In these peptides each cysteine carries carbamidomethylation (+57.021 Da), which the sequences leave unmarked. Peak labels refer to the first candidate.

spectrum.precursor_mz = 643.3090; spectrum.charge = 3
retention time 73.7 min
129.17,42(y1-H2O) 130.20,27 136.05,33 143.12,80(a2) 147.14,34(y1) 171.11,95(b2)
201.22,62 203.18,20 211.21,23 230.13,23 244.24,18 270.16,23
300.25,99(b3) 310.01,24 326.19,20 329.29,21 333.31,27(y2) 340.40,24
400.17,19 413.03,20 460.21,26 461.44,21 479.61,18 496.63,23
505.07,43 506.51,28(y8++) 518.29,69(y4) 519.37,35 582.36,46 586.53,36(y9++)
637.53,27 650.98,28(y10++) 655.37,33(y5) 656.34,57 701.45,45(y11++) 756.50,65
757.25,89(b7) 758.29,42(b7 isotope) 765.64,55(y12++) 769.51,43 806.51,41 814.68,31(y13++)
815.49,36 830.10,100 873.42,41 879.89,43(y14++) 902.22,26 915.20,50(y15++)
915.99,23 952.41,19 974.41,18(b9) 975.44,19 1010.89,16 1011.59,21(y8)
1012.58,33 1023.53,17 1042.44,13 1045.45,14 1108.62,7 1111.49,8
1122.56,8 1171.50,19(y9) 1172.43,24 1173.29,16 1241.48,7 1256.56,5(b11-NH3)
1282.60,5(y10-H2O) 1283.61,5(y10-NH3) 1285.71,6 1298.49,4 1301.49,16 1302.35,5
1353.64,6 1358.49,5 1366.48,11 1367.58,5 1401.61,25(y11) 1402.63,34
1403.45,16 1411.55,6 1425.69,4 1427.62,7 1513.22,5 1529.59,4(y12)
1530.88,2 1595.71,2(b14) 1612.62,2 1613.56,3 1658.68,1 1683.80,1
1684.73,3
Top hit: VAEVQTECGWLHGQWK 99%
Theoretical neutral mass: 1926.9047 Da
Error: +0.3 ppm
Intensity explained: 43%
Bond coverage: 13 of 15
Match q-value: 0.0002
From protein: Carboxylic ester hydrolase (si:ch211-71n6.4, A0A0R4IYT8)
Residues: 73-88
Protein's organism: Danio rerio
Residues whose order the peaks leave open: W10-L11, G13-Q14

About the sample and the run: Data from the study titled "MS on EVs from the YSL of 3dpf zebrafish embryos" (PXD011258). Taxonomy: Danio rerio. Recorded for this sample: material: extracellular vesicles. The proteins had been digested by trypsin. Mass spectrometer LTQ Orbitrap, fragmentation HCD. The fragment scans are low resolution (about ±0.5 m/z).